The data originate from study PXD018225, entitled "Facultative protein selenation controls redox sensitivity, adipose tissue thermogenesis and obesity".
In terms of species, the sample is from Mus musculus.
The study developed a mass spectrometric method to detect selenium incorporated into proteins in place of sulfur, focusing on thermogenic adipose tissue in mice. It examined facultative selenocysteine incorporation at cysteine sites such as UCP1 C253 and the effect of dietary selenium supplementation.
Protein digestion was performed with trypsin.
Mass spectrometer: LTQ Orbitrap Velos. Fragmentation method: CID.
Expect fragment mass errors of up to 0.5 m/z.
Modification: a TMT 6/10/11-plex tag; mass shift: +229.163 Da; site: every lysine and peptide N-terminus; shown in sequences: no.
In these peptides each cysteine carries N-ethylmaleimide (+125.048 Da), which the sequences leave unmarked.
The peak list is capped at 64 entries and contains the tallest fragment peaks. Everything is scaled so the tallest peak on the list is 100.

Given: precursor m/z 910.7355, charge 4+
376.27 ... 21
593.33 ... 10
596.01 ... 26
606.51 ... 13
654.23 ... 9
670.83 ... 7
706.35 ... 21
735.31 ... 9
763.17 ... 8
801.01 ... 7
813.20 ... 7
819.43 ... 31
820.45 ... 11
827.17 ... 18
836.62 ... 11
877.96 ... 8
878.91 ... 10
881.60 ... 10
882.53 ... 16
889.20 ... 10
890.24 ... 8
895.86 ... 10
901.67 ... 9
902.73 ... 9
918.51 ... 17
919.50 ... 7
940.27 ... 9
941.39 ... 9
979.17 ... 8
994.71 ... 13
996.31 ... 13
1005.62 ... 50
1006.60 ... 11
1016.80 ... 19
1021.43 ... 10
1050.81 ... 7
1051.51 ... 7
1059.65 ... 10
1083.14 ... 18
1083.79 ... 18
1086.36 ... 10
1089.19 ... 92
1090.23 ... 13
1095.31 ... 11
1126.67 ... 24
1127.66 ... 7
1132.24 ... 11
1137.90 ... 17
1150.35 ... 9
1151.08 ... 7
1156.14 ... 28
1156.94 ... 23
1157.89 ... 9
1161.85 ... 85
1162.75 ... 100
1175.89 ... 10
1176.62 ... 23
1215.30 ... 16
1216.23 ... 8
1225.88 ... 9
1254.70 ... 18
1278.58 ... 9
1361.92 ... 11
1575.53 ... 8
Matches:
  YAELLVSQGVVNQPEYEEEISKYDK and a sodium ion in place of a proton (+21.982 Da), position not fixed by the fragments | 0.90
From protein: 2-oxoglutarate dehydrogenase complex component E1 (Ogdh, Q60597)
Position in protein: 540-564
Identified fragments: 1005.62 is y12 2+ or b7 | 819.43 is b5 | 1126.67 is y14 2+ | 706.35 is b4 | 376.27 is y1 | 1016.80 is y22 3+ | 918.51 is b6 | 1215.30 is b19 2+ | 606.51 is y6 2+ | 836.62 is y17 3+ | 1361.92 is y19 2+ | 820.45 is b5 M+1 | 593.33 is b3 | 1021.43 is b16 2+ | 881.60 is y10 2+ | 1086.36 is b17 2+ | 1059.65 is y23 3+ | 1225.88 is y16 2+ | 940.27 is b15 2+ | 654.23 is y3 | 1575.53 is b23 2+ | 919.50 is b6 M+1